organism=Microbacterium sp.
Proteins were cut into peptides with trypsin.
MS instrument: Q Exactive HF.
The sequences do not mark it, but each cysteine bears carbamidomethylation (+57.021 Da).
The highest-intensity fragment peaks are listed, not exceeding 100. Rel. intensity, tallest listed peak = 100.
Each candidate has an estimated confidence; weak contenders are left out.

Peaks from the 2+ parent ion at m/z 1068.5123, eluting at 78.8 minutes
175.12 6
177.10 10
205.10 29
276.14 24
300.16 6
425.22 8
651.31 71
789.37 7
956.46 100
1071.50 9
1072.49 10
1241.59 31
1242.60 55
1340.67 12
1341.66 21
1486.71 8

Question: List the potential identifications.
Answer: GFALDEYVGIDPAHPESYR - 90%

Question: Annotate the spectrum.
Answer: {"175.12": "y1", "177.10": "a2", "205.10": "b2", "276.14": "b3", "300.16": "int. ALD", "425.22": "y3", "651.31": "y5", "956.46": "y8", "1071.50": "y9", "1241.59": "y11", "1340.67": "y12", "1486.71": "y13-NH3"}

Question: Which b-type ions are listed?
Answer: b2 and b3.

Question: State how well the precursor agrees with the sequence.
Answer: By calculation the m/z is 1068.5053, which means an error of +6.6 ppm.

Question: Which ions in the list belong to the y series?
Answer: y1, y3, y5, y8, y9, y11 and y12.